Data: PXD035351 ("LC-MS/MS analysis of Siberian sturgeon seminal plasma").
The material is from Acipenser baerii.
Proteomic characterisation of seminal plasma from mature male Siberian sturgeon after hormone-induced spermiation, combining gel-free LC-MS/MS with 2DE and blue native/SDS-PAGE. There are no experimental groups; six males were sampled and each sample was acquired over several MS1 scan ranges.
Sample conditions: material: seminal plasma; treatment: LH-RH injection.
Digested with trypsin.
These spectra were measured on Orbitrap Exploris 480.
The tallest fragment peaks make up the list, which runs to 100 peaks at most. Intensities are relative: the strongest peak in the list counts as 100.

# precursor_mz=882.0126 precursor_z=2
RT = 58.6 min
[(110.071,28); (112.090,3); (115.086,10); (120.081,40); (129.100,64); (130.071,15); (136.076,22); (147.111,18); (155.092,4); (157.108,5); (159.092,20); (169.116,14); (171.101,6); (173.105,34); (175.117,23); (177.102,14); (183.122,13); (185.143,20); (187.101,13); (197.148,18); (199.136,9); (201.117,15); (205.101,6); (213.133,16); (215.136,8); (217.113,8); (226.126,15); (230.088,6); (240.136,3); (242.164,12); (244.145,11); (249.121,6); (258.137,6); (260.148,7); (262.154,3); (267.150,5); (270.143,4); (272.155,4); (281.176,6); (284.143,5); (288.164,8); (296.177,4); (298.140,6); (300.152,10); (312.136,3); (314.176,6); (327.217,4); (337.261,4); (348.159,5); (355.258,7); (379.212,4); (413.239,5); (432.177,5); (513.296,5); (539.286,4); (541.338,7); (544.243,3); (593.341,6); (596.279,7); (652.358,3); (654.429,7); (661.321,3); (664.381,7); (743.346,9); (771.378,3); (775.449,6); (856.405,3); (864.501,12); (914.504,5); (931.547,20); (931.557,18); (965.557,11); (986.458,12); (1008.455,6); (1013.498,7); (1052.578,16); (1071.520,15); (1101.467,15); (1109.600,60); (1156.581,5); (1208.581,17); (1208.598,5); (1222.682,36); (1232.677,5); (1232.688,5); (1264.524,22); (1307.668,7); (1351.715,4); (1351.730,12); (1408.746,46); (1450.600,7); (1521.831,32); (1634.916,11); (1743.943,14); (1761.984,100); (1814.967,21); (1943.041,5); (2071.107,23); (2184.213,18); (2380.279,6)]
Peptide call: KLLGELGSTSIATLGFR
How sure: 99%
Chemical formula: C79H135N21O24
Explained intensity: 26%
Bond coverage: 13 of 16
Source protein: Sortilin (EOD39_8488, A0A662YYD2)
Precursor neutral mass: 1762.011 Da
Fragment assignments: immonium F at 120.08, y1-H2O at 157.11, y1 at 175.12, b3-H2O at 337.26, y3 at 379.21, LLGE internal at 413.24, b5 at 541.34, y5 at 593.34, b6 at 654.43, y6 at 664.38, y8 at 864.50, y9 at 965.56, y10 at 1052.58, y11 at 1109.60, y12 at 1222.68, y13 at 1351.72, y14 at 1408.75, y15 at 1521.83, y16 at 1634.92
Likely also present: LVTWYDNEFGYSNR (2+, m/z 882.40): y5 at 596.28, y6 at 743.35, y9 at 1101.47, y10 at 1264.52, y11 at 1450.60